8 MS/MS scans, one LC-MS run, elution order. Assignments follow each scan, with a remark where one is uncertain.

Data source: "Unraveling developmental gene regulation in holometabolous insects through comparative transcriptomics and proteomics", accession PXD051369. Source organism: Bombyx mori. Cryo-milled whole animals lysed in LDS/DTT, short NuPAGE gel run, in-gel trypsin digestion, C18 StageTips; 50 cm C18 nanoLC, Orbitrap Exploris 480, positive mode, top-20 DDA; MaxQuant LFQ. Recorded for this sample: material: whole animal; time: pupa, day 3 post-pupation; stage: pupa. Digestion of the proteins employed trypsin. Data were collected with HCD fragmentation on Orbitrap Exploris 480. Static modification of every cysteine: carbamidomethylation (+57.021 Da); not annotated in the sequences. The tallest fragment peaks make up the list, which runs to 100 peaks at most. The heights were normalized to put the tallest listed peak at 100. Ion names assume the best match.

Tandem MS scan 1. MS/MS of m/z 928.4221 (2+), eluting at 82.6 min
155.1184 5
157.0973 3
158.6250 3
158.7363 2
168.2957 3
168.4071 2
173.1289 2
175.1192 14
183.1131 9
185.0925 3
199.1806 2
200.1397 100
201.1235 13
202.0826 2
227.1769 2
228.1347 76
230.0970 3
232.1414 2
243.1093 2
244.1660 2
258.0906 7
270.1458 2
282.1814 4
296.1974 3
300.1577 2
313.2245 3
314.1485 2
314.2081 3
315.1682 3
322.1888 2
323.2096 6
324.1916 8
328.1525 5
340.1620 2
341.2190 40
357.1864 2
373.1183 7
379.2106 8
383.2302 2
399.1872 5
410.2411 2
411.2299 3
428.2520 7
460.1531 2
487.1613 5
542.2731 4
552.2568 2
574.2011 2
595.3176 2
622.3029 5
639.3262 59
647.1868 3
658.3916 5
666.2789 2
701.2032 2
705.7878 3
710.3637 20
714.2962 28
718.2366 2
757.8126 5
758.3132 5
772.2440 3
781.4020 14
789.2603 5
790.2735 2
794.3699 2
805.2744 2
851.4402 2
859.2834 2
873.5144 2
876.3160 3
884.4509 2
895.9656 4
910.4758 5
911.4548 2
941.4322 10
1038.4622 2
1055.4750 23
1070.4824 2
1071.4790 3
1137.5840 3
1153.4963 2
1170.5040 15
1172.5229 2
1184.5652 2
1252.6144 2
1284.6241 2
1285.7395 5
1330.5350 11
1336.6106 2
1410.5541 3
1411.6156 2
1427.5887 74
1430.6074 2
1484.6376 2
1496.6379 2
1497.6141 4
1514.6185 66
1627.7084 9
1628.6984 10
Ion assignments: 157.0973 internal-SP-28; 173.1289 internal-IS-28; 175.1192 y1; 183.1131 internal-IS-18; 185.0925 internal-SP; 199.1806 internal-LI-28; 200.1397 a2; 201.1235 internal-IS; 227.1769 internal-LI; 228.1347 b2; 230.0970 internal-PC-28; 258.0906 internal-PC; 296.1974 internal-LIS-18; 313.2245 a3; 314.2081 internal-LIS; 322.1888 y2; 323.2096 b3-18; 324.1916 b3-17; 341.2190 b3; 373.1183 internal-PCD; 379.2106 y3; 410.2411 b4-18; 428.2520 b4; 460.1531 internal-SPCD; 487.1613 internal-PCDN; 542.2731 y4; 622.3029 y5-17; 639.3262 y5; 705.7878 y12-17^2; 710.3637 y6; 714.2962 y12^2; 757.8126 y13^2; 758.3132 y13^2+i; 781.4020 y7; 941.4322 y8; 1055.4750 y9; 1170.5040 y10; 1330.5350 y11; 1410.5541 y12-17; 1427.5887 y12; 1514.6185 y13; 1627.7084 y14; 1628.6984 y14+i
Candidate: NLISPCDNCAAPYGFR picked at isotope +1
ID confidence: 99%
Protein match: Integrin beta (100313947, D1MBK3)
Organism: Bombyx mori

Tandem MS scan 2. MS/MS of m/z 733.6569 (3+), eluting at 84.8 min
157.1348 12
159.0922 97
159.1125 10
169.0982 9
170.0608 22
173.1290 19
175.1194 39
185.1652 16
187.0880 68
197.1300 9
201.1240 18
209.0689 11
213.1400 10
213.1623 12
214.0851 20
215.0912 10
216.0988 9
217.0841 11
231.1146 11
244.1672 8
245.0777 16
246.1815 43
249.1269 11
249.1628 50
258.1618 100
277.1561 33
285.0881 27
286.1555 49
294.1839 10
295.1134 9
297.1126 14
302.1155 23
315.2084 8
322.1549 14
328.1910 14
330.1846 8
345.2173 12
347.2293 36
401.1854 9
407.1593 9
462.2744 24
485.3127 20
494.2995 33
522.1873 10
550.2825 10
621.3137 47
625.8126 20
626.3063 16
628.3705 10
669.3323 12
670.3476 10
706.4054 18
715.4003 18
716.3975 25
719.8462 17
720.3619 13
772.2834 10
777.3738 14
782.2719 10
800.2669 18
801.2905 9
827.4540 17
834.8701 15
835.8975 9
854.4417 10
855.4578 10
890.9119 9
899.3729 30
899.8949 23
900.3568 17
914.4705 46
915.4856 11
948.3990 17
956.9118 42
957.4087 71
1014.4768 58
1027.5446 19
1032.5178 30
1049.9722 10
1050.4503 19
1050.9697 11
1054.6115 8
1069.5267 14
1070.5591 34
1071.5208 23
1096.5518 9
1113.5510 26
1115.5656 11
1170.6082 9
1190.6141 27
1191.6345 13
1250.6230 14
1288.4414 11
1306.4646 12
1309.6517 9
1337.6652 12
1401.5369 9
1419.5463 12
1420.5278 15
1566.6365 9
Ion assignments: 159.0922 imm W; 246.1815 y2; 258.1618 a2; 286.1555 b2; 347.2293 y3; 401.1854 b3; 494.2995 y4; 625.8126 y10^2; 669.3323 y11^2; 719.8462 y12^2; 834.8701 y14^2; 854.4417 y7; 948.3990 y16-17^2; 956.9118 y16^2; 957.4087 y16^2+i; 1014.4768 y8; 1113.5510 y9; 1250.6230 y10
Candidate: VWDEDDTSHVCCSIFTVK picked at isotope +1
ID confidence: 99%
Protein match: MD-2-related lipid-recognition protein 2 (ML-2, A0A6G7K3Y0)
Organism: Bombyx mori

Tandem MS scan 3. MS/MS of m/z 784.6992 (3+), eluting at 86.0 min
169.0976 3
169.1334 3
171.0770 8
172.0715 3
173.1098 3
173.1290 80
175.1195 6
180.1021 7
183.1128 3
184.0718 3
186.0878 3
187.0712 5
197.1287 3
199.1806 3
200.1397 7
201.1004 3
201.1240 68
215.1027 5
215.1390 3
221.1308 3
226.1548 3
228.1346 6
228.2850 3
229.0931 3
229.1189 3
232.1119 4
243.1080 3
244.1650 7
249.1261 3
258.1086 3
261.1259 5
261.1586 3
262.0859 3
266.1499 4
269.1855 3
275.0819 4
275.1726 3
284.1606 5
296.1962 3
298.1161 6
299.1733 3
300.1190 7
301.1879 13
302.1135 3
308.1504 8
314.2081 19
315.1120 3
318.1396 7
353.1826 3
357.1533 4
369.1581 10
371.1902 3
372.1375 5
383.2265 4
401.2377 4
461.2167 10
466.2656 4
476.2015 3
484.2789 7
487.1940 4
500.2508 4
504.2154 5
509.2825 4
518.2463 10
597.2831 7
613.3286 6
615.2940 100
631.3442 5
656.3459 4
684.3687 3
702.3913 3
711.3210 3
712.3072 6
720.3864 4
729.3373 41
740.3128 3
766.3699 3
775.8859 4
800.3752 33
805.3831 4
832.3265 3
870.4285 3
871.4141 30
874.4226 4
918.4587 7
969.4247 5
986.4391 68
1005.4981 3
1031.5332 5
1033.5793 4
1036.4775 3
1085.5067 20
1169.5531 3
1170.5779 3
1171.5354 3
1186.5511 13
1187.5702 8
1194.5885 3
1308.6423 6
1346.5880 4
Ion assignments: 172.0715 internal-GN; 173.1290 a2; 183.1128 b2-18; 186.0878 internal-AN; 187.0712 internal-DA; 201.1004 internal-NN-28; 201.1240 b2; 215.1027 internal-VD; 221.1308 internal-TF-28; 226.1548 y2-18; 229.0931 internal-NN; 243.1080 internal-AGN; 244.1650 y2; 249.1261 internal-TF; 258.1086 internal-DAA; 262.0859 internal-CT; 275.0819 internal-NC; 284.1606 y3-17; 296.1962 b3-18; 301.1879 y3; 308.1504 y6^2; 314.2081 b3; 315.1120 internal-PGC; 357.1533 internal-AGNN; 372.1375 internal-PGCG; 383.2265 b4-18; 401.2377 b4; 461.2167 y4; 484.2789 b5-18; 615.2940 y6; 631.3442 b6-18; 712.3072 y7-17; 729.3373 y7; 800.3752 y8; 871.4141 y9; 986.4391 y10; 1005.4981 b10; 1085.5067 y11; 1186.5511 y12; 1346.5880 y13
Candidate: SILSTFAGNNCTVDAANPGCGPK picked at isotope +1
ID confidence: 99%

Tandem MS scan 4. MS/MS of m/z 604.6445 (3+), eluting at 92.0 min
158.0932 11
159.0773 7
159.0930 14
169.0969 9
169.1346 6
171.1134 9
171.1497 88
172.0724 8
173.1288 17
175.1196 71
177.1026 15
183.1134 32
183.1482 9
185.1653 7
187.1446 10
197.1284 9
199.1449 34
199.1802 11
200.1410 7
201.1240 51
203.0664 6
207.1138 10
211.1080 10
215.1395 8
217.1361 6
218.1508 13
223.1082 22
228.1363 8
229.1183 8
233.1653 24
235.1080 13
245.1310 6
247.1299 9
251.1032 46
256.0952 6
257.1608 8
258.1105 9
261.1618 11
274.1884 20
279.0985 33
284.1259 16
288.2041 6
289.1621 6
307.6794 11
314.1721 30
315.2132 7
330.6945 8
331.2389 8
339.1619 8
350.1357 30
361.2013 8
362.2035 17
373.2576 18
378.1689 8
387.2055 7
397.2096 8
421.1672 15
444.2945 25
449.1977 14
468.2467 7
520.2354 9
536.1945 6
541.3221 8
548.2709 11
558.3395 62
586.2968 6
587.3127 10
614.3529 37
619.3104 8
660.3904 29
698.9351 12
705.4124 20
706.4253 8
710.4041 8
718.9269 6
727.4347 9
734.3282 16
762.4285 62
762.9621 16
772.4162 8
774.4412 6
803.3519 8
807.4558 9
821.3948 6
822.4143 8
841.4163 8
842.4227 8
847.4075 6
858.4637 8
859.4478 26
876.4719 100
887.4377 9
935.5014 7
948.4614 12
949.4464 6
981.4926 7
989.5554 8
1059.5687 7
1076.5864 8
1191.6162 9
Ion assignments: 158.0932 y1-17; 171.1134 internal-AV; 171.1497 a2; 172.0724 internal-NG; 173.1288 internal-SI-28; 175.1196 y1; 183.1134 internal-SI-18; 199.1449 b2; 200.1410 internal-IN-28; 201.1240 internal-SI; 203.0664 internal-DS; 207.1138 internal-YA-28; 228.1363 internal-IN; 235.1080 internal-YA; 251.1032 internal-DY-28; 257.1608 y2-17; 258.1105 internal-AAD; 274.1884 y2; 279.0985 internal-DY; 314.1721 b3; 350.1357 internal-DYA; 373.2576 y3; 378.1689 internal-VDY; 444.2945 y4; 548.2709 b5; 558.3395 y5; 619.3104 b6; 705.4124 y6; 762.4285 y7; 847.4075 y16-17^2; 859.4478 y8-17; 876.4719 y8; 989.5554 y9; 1059.5687 y10-17; 1076.5864 y10; 1191.6162 y11
Candidate: VVDYAADSINGFNAVVR picked at isotope +2
ID confidence: 99%
Protein match: Putative cuticle protein (BmorCPR68, C0H6R0)
Organism: Bombyx mori

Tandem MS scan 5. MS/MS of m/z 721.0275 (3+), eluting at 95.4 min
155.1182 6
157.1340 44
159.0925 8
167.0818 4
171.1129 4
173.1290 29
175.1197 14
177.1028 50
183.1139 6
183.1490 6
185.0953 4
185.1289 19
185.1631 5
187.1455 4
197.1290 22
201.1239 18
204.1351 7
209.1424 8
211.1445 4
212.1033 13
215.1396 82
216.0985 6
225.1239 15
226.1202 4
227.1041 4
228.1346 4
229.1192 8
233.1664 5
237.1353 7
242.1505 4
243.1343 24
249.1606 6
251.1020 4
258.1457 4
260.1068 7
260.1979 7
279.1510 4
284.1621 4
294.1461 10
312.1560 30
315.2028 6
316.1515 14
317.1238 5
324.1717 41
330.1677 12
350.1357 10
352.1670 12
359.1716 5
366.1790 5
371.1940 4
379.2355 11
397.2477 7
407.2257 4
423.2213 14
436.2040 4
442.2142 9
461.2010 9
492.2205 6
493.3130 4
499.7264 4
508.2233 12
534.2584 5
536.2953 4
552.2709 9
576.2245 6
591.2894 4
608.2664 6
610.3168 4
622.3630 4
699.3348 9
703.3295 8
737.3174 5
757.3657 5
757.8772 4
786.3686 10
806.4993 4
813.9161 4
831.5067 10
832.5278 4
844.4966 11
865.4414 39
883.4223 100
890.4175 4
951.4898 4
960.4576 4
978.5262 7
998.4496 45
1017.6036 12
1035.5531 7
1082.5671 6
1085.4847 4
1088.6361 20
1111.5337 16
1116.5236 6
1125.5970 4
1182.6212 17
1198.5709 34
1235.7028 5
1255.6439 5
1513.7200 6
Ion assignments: 157.1340 a2; 185.1289 b2; 371.1940 b4; 493.3130 y4; 534.2584 b5; 591.2894 y10-17^2; 622.3630 y5; 757.3657 y14^2; 813.9161 y15^2; 1035.5531 y9; 1255.6439 y11; 1513.7200 y14
Candidate: AIADYLGSNGYNDALEAFKK picked at isotope +1
ID confidence: 70%
Next best: another sequence or form [30%]

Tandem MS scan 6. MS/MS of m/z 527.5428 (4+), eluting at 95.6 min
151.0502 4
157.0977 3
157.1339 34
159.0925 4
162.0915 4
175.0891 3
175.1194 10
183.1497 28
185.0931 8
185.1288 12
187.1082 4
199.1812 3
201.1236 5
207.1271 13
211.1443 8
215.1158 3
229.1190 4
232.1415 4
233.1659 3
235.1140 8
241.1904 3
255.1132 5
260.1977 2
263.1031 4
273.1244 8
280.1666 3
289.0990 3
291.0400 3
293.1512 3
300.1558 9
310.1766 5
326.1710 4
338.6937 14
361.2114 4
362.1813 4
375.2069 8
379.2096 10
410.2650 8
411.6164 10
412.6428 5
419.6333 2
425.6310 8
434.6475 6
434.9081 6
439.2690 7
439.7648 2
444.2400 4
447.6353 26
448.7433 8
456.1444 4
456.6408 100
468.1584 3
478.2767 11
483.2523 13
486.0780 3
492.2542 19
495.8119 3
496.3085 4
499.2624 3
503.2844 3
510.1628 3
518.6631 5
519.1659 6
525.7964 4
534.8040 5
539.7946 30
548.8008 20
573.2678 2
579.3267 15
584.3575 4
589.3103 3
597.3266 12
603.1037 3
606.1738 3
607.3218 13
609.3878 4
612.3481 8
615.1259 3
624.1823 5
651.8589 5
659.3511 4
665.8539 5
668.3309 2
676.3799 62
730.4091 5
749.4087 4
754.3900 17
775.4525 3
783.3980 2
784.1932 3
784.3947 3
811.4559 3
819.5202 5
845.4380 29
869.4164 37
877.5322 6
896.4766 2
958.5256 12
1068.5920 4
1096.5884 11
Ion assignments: 175.1194 y1; 215.1158 y2-17; 232.1415 y2; 338.6937 y6^2; 362.1813 y3-17; 375.2069 b6^2; 379.2096 y3; 444.2400 b11^3; 448.7433 b7^2; 483.2523 b8-18^2; 492.2542 b8^2; 499.2624 b4; 539.7946 b9-18^2; 548.8008 b9^2; 579.3267 y5; 584.3575 a5; 597.3266 b10^2; 612.3481 b5; 659.3511 y6-17; 665.8539 b11^2; 676.3799 y6; 749.4087 b6; 775.4525 y7; 896.4766 b7; 1068.5920 a9; 1096.5884 b9
Candidate: RVENLHFSLPHVPSIFGR picked at isotope +2
ID confidence: 99%
Protein match: MBF2 (A0A8R2AN79)
Organism: Bombyx mori

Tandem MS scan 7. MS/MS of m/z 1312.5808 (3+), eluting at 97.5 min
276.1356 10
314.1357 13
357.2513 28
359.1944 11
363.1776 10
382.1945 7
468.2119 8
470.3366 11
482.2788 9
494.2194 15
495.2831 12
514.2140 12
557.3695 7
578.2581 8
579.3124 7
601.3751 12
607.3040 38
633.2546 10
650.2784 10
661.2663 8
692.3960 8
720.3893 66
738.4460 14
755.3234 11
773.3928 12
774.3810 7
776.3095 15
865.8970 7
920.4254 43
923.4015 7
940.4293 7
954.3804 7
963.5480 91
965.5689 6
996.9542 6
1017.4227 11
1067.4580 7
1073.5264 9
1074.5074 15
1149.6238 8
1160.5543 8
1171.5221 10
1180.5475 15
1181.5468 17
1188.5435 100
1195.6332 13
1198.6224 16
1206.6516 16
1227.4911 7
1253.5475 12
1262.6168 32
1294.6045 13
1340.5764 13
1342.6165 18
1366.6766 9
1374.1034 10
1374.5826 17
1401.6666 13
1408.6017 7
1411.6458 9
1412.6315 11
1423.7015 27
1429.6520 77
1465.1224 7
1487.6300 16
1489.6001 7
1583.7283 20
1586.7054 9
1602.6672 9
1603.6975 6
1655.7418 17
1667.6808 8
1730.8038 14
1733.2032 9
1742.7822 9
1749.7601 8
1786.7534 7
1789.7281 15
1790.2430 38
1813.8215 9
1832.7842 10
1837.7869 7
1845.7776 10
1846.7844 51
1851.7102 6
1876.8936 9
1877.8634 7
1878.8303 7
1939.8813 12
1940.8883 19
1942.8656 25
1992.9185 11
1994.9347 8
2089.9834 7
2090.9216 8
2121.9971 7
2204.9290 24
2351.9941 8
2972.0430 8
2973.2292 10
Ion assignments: 314.1357 internal-SPE; 357.2513 y3; 363.1776 internal-PQH; 382.1945 internal-HML; 468.2119 internal-PGSPE; 470.3366 y4; 482.2788 y8^2; 494.2194 internal-PQHM; 514.2140 internal-PESAE; 578.2581 b5; 601.3751 y5; 607.3040 internal-PQHML; 720.3893 internal-PQHMLI; 738.4460 y6; 865.8970 y14^2; 920.4254 b8; 923.4015 y15^2; 963.5480 y8; 996.9542 y16^2; 1074.5074 b10; 1149.6238 y9; 1160.5543 a11; 1171.5221 b11-17; 1188.5435 b11; 1206.6516 y10; 1253.5475 y21^2; 1342.6165 b13; 1366.6766 y11; 1374.1034 y24^2; 1411.6458 b14-18; 1412.6315 b14-17; 1423.7015 y12; 1429.6520 b14; 1583.7283 y13; 1655.7418 b16; 1667.6808 b30^2; 1730.8038 y14; 1733.2032 b31^2; 1742.7822 b17; 1789.7281 b32^2; 1790.2430 b32^2+i; 1813.8215 b18; 1837.7869 b33-17^2; 1942.8656 b19; 1992.9185 y16; 2204.9290 b21; 2351.9941 b22
Candidate: TFSNQADRPGNPGSPESAEFDFCGCGWPQHMLIPK picked at isotope +1
ID confidence: 99%
Protein match: tyrosinase (A0A8R2R5Q3)
Organism: Bombyx mori

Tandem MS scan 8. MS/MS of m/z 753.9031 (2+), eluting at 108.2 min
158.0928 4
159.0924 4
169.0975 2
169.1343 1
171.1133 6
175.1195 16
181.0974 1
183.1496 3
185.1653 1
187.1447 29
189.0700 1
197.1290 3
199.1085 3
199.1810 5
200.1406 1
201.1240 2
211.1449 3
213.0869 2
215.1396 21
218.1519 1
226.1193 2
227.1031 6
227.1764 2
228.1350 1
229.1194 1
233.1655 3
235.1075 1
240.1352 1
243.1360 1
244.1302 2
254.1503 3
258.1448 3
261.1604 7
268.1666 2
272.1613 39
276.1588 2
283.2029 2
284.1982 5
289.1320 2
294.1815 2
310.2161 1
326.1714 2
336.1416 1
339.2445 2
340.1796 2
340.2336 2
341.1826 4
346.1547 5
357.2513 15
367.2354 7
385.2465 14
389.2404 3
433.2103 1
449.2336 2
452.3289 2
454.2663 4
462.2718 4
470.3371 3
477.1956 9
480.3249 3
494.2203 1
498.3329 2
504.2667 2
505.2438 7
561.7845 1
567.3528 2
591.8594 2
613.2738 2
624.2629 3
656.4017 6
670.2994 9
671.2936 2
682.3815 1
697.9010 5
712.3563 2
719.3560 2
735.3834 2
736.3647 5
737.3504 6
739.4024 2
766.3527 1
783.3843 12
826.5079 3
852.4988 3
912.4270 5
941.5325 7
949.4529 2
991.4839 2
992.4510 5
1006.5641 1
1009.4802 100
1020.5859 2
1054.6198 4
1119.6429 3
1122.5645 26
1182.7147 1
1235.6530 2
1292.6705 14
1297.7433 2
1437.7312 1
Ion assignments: 158.0928 y1-17; 171.1133 internal-LG; 175.1195 y1; 183.1496 internal-LP-28; 187.1447 a2; 197.1290 b2-18; 199.1085 internal-PE-28; 199.1810 internal-IL-28; 211.1449 internal-LP; 215.1396 b2; 227.1031 internal-PE; 227.1764 internal-IL; 243.1360 internal-EI; 254.1503 b3-18; 272.1613 b3; 284.1982 internal-LGI; 357.2513 a4; 367.2354 b4-18; 385.2465 b4; 470.3371 a5; 498.3329 b5; 505.2438 y8^2; 561.7845 y9^2; 613.2738 y4; 670.2994 y5; 766.3527 y6-17; 783.3843 y6; 912.4270 y7; 992.4510 y8-17; 1009.4802 y8; 1122.5645 y9; 1235.6530 y10; 1292.6705 y11
Candidate: TLGILPEIGFQM(diox)R
ID confidence: 75%
Next best: another sequence or form [25%]